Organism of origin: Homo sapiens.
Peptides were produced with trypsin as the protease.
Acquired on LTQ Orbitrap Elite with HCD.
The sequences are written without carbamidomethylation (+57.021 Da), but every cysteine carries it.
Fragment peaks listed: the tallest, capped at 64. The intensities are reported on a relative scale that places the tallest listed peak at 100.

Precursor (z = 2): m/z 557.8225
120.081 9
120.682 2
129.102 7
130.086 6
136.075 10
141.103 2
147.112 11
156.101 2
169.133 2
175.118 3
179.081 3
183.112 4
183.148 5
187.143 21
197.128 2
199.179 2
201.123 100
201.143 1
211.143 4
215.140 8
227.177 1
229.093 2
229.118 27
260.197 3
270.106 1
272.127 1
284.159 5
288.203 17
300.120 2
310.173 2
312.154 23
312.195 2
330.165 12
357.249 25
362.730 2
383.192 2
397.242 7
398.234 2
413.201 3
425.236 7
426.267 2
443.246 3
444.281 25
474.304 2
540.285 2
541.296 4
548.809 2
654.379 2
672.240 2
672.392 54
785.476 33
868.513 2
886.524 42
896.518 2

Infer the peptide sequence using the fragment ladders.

Neutral mass 1113.630 Da (precursor m/z 557.8225, 2+).

Beginning at water plus a proton (19.018), read the y ions from the C-terminus:
y1 147.112: +128.094 = K
y2 260.197: +113.085 = L/I
y3 357.249: +97.052 = P
y4 444.281: +87.032 = S
y6 672.392: +228.111 = tentatively D + L/I, or E + V, or M + P, order unknown
y7 785.476: +113.084 = L/I
y8 886.524: +101.048 = T
Subtract the last y ion from the whole peptide (MH+): 228.11 = tentatively D + L/I, or E + V, order unknown

Reading the b ions from the N-terminus, with a proton (1.007) as the start:
b2 229.118: +228.111 = tentatively D + L/I, or E + V, or M + P, order unknown
b3 330.165: +101.047 = T
b4 443.246: +113.081 = L/I

Result: <gap 228.111>TL<gap 228.111>SPLK, incomplete where a mass is shown. I and L are not distinguished.

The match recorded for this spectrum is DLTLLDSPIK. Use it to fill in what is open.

228.111 Da is DL, whose residues add up to 228.111.
228.111 Da is LD, whose residues add up to 228.111.
The whole peptide comes to 1113.628 Da, against 1113.630 measured.

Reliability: 99%
Labelled peaks:
- 129.10: y1-H2O
- 130.09: y1-NH3
- 147.11: y1
- 183.15: PI-CO internal
- 187.14: LT-CO internal
- 197.13: LT-H2O internal
- 199.18: LL-CO internal
- 201.12: a2
- 211.14: PI internal
- 215.14: LT internal
- 227.18: LL internal
- 229.12: b2
- 260.20: y2
- 300.12: DSP internal
- 312.15: b3-H2O
- 330.17: b3
- 357.25: y3
- 413.20: LDSP internal
- 425.24: b4-H2O
- 426.27: y4-H2O
- 443.25: b4
- 444.28: y4
- 541.30: y5-H2O
- 654.38: y6-H2O
- 672.39: y6
- 785.48: y7
- 868.51: y8-H2O
- 886.52: y8